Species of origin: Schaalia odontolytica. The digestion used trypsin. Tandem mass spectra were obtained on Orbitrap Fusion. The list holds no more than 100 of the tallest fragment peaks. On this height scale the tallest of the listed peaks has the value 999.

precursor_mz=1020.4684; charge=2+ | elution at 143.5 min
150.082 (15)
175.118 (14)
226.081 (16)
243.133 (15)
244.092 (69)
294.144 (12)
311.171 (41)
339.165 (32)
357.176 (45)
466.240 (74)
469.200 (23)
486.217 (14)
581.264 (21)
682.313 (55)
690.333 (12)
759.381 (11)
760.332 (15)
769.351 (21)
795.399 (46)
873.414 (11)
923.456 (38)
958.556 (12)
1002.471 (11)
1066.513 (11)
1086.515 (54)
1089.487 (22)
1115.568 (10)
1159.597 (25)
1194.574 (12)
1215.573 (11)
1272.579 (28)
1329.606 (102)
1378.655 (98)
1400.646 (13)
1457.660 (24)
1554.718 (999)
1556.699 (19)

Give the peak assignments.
[(175.118, "y_1"), (466.240, "y_4"), (581.264, "y_5"), (682.313, "y_6"), (795.399, "y_7"), (923.456, "y_8"), (1086.515, "y_9"), (1215.573, "y_10"), (1272.579, "y_11"), (1329.606, "y_12"), (1400.646, "y_13"), (1457.660, "y_14"), (1554.718, "y_15"), (244.092, "b_2"), (357.176, "b_3"), (486.217, "b_4"), (769.351, "y_15-NH3^2"), (226.081, "b_2-H2O"), (339.165, "b_3-H2O"), (1556.699, "b_15-H2O"), (243.133, "IE internal"), (469.200, "PGAGGE internal")]

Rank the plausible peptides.
ENIEPGAGGEYQLTDGYAR, 99%

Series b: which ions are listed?
b2, b3 and b4.

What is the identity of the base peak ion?
The peak at m/z 1554.718 belongs to y_15, i.e. the last 15 residues (PGAGGEYQLTDGYAR), charge 1+.